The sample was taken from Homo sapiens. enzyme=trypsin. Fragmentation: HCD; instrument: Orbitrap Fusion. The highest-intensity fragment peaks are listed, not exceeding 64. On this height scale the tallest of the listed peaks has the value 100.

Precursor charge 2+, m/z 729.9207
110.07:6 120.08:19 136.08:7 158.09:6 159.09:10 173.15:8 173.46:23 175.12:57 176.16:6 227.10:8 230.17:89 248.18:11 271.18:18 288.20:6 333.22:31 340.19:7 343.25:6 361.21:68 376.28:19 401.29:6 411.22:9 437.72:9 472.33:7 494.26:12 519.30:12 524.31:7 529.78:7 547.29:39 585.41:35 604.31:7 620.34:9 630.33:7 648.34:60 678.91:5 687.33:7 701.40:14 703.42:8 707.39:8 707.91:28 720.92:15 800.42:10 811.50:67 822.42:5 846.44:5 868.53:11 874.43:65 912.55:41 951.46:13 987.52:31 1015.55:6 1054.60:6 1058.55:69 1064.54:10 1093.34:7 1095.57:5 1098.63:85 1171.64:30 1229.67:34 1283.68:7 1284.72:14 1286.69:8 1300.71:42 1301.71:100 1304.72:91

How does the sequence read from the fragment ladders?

The 2+ precursor at m/z 729.9207 corresponds to a neutral mass of 1457.827 Da.

y series from the C-terminal end, starting value H2O + H+ (19.018):
y1 175.12: +156.10 = R
y2 288.20: +113.08 = L/I
y3 401.29: +113.09 = L/I
y4 472.33: +71.04 = A
y5 585.41: +113.08 = L/I
y7 811.50: +226.09 = a gap that could be E + P
y8 912.55: +101.05 = T
y9 1098.63: +186.08 = W
Delta (MH+ - last y): 360.20 = M with the terminal +229.16

b series, reading in from the N-terminus, initial value a proton (1.007):
b1 361.21: +360.20 = M with the terminal +229.16
b2 547.29: +186.08 = W
b3 648.34: +101.05 = T
b5 874.43: +226.09 = a gap that could be E + P
b6 987.52: +113.09 = L/I
b7 1058.55: +71.03 = A
b8 1171.64: +113.09 = L/I
b9 1284.72: +113.08 = L/I
Final b -> MH+ less water: 156.10 = R

The steps fix [TMT6plex]-MWT[gap 226.09]LALLR, where a mass stands for residues that they leave open. I and L are not distinguished.

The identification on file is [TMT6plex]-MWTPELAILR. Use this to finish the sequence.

- PE: calculated 226.095, observed 226.09
Calculated mass 1457.827 Da; observed 1457.827 Da.

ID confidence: 0.99
Peak identities: [(158.09, "y1-NH3"), (159.09, "imm. W"), (175.12, "y1"), (227.10, "int(PE)"), (230.17, "tag ion"), (271.18, "y2-NH3"), (288.20, "y2"), (333.22, "a1"), (340.19, "int(PEL)"), (361.21, "b1"), (401.29, "y3"), (411.22, "int(PELA)"), (472.33, "y4"), (519.30, "a2"), (524.31, "int(PELAI)"), (547.29, "b2"), (585.41, "y5"), (620.34, "a3"), (630.33, "b3-H2O"), (648.34, "b3"), (720.92, "prec-H2O^2"), (811.50, "y7"), (846.44, "a5"), (874.43, "b5"), (912.55, "y8"), (987.52, "b6"), (1058.55, "b7"), (1098.63, "y9"), (1171.64, "b8"), (1284.72, "b9")]